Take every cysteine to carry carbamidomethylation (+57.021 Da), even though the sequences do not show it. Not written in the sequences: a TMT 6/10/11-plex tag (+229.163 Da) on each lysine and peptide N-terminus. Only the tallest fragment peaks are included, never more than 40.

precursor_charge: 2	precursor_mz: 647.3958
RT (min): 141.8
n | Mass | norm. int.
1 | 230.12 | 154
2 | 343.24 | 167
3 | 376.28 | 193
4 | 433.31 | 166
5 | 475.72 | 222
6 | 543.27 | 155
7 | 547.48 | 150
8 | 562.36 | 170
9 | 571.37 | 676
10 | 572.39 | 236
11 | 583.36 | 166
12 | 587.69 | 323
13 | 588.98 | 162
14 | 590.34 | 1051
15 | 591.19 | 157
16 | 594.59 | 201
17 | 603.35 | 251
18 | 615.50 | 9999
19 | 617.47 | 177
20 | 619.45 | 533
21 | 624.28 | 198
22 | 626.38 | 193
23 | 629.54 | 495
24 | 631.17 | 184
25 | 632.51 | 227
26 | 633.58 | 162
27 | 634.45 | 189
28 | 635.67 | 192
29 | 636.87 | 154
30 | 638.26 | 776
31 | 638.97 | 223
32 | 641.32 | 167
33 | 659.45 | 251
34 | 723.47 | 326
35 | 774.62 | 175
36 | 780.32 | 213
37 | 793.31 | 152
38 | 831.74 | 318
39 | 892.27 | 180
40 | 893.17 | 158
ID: LLDM[Oxidation]LSK (prob. 80%); else LLDSLM[Oxidation]K (prob. 10%)
Neutral mass: 1292.777 Da
Annotation, assuming the first:
m/z 571.37: b3
m/z 572.39: b3+i
m/z 723.47: y4
m/z 831.74: b5

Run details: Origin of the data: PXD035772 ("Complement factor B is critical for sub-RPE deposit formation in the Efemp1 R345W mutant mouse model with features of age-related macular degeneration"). Species of origin: Mus musculus. The enzyme used for digestion was trypsin. The instrument in this experiment was Orbitrap Fusion Lumos; ions were fragmented by CID. Expect fragment mass errors of up to 0.5 m/z.